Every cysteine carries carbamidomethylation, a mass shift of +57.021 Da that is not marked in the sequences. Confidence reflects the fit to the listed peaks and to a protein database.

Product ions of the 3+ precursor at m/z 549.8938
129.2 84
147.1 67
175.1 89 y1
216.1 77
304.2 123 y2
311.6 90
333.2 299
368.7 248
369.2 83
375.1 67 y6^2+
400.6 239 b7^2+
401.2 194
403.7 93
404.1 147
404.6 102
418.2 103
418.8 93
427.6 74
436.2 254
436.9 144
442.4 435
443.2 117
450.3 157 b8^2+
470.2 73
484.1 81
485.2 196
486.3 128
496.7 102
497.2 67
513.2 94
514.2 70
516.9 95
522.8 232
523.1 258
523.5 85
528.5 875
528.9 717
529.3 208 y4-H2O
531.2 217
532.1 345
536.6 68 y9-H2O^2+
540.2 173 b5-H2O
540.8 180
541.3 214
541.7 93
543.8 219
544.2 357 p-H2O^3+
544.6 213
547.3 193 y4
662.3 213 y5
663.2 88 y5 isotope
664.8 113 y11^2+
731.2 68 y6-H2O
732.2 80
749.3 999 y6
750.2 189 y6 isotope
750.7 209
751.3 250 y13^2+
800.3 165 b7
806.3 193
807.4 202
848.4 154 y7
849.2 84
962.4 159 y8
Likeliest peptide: M[+15.9949]GDTHQNVSDNEER
Certainty: very strong
Runners-up: none close
Mods: oxidation on M1
Molecular formula: C62H98N22O29S
Backbone bonds with an ion: 9 of 13
Source protein: E3 ubiquitin-protein ligase TRIM21 (Trim21, Q3U7K7)
Position in protein: 307-320
Neutral mass: 1646.660 Da

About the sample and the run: Taxon: Mus musculus. Enzyme: trypsin. Fragment spectra were generated by HCD and measured on Orbitrap Fusion Lumos. Fragment m/z values are accurate only to about 0.5.